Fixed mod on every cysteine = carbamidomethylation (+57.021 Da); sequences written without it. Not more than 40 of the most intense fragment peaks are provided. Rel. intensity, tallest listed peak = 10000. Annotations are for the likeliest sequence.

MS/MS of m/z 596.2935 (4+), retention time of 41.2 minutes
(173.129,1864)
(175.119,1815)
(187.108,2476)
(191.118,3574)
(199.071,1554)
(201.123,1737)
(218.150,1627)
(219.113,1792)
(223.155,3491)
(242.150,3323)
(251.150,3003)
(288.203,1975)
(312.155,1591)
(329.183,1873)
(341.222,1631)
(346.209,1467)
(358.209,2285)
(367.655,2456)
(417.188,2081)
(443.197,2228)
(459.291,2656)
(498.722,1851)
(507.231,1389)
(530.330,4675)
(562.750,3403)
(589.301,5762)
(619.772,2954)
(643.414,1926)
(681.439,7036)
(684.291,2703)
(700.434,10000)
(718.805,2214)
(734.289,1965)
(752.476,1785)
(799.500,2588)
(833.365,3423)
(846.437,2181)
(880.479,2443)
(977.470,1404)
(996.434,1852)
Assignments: y2 +AK (218.150), y3 +Q (346.209), y4 +L (459.291), y5 +A (530.330), y6 +L (643.414), y7 +G (700.434), y8 +V (799.500), b2 +HI (251.150), b6(2+) (367.655), b7 +V (833.365), b7(2+) (417.188), b8 +Y (996.434), b8(2+) (498.722), b9(2+) +Q (562.750), b10(2+) +N (619.772), b11(2+) +E (684.291), y2-17 (201.123), y3-17 (329.183), b12-18(2+) (718.805), a2 (223.155), int(LQ) (242.150)
Matches:
* HIDCAHVYQNESEVGLALQAK 99%
Mods: only the fixed ones
Elemental formula: C102H160N30O34S
Calculated mass: 2381.1434 Da
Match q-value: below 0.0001
Observed mass: 2381.145 Da
Order not fixed by the main ion series: H1-I2, D3-H6, S12-E13, A20-K21

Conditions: The sample comes from Ovis aries. Experimental condition: strain: hair sheep. The digesting enzyme was trypsin. Mass spectrometer: Q Exactive Plus.